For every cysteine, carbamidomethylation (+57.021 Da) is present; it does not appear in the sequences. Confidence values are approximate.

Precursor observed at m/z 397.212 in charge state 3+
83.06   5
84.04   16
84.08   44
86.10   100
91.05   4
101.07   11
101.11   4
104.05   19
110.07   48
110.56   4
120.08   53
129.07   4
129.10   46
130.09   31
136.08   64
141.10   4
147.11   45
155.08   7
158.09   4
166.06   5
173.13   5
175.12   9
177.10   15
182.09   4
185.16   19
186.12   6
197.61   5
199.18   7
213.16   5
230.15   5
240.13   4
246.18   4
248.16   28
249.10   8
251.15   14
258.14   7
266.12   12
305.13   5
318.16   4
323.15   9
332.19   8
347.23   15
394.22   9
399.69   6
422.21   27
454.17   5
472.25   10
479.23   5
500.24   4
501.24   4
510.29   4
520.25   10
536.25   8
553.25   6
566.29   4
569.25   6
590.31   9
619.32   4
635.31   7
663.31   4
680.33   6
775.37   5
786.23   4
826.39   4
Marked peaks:
147.11  y1 +K
248.16  y2 +T
347.23  y3 +V
510.29  y4 +Y
826.39  y7 +SDN
566.29  b5
680.33  b6 +N
129.10  y1-H2O
130.09  y1-NH3
230.15  y2-H2O
663.31  b6-NH3
199.18  a2
251.15  internal LH
454.17  internal HSDN
84.08  imm. K-NH3
86.10  imm. L/I
101.11  imm. K
110.07  imm. H
136.08  imm. Y
Peptide call: LLHSDNYVTK, probability 99%
PTMs: none
Monoisotopic mass: 1188.6139 Da
Share of listed intensity explained: 55%
Cleavages seen: 6 of 9
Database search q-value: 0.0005
From protein: Calcium binding protein 39, like 1 (cab39l1, A0A671X367)
Position in protein: 217-226
Protein's organism: Sparus aurata
Precursor neutral mass: 1188.614 Da
Order not fixed by the main ion series: L1-H3, S4-D5

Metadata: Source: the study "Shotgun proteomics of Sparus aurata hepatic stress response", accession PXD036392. Sampled organism(s): Sparus aurata. Experimental condition: material: liver; trial: hypoxia; time: 48 h. The peptides result from digestion with trypsin. Instrument used: Q Exactive.